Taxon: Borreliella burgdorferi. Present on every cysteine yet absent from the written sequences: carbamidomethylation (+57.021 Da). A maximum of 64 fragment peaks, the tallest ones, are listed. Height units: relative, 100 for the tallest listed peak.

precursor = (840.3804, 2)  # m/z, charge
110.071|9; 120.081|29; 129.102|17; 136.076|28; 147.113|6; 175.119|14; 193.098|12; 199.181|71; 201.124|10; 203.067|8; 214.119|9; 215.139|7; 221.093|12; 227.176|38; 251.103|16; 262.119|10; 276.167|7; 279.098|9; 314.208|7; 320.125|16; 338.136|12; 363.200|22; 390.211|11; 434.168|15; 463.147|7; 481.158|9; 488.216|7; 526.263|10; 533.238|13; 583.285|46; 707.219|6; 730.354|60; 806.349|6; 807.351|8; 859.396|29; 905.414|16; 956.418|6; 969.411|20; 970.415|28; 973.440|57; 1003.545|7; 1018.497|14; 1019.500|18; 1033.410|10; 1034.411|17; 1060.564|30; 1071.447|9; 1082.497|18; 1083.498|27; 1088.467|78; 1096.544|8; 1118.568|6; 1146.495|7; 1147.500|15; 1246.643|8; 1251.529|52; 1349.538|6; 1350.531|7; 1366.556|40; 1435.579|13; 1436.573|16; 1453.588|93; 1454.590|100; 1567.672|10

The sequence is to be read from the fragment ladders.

At charge 2+, a precursor m/z of 840.3804 gives a neutral mass of 1678.746 Da.

y series read C-terminus first; origin at water plus a proton (19.018):
y1 175.119: +156.101 = R
y2 276.167: +101.048 = T
y3 363.200: +87.033 = S
y4 526.263: +163.063 = Y
y5 583.285: +57.022 = G
y6 730.354: +147.069 = F
y7 859.396: +129.042 = E
y8 973.440: +114.044 = N
y9 1088.467: +115.027 = D
y10 1251.529: +163.062 = Y
Whole peptide (MH+) minus the last y ion: 428.22 = residues left unassigned

What the steps support is (428.22 Da)YDNEFGYSTR; they leave the rest open.

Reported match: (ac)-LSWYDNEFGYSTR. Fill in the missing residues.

428.22 Da is (ac)-LSW, whose residues add up to 428.206.
Its calculated mass is 1678.726 Da, and the precursor gives 1678.746.

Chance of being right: 0.90
What each peak is: 175.119 y_1; 276.167 y_2; 363.200 y_3; 526.263 y_4; 583.285 y_5; 730.354 y_6; 859.396 y_7; 973.440 y_8; 1088.467 y_9; 1251.529 y_10; 956.418 y_8-NH3; 1071.447 y_9-NH3; 215.139 a_2; 120.081 immonium F; 136.076 immonium Y